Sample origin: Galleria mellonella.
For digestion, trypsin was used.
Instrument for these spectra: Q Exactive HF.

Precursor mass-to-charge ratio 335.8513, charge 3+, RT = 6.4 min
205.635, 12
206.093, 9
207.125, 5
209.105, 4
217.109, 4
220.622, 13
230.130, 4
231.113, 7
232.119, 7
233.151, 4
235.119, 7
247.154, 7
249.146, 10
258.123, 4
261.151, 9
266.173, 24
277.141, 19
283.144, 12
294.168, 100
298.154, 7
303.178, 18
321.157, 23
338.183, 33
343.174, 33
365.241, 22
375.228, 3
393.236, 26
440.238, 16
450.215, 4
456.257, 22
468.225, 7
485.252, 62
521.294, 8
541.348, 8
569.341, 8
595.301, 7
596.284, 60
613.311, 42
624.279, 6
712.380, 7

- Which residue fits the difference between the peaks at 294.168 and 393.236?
  Peak-to-peak difference 99.068; matches valine (V), residue mass 99.068.

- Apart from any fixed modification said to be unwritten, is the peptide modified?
  No, nothing to report.

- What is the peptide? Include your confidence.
  RHVQFYR
Match confidence: firm

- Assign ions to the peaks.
  261.151 (b4²⁺), 266.173 (a2), 277.141 (b2-NH3), 294.168 (b2), 321.157 (y2-NH3), 338.183 (y2), 365.241 (a3), 375.228 (b3-H2O), 393.236 (b3), 468.225 (y3-NH3), 485.252 (y3), 521.294 (b4), 595.301 (y4-H2O), 596.284 (y4-NH3), 613.311 (y4), 712.380 (y5)

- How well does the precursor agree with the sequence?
  Error in ppm: +1.6 (calculated m/z 335.8508).

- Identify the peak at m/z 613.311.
  At m/z 613.311: y4, corresponding to the last 4 residues (QFYR), charge 1+.

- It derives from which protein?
  Uncharacterized protein LOC113523245 isoform X1 (LOC113523245, A0A6J1X9H4), residues 18 to 24.

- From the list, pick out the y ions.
  y2, y3, y4 and y5.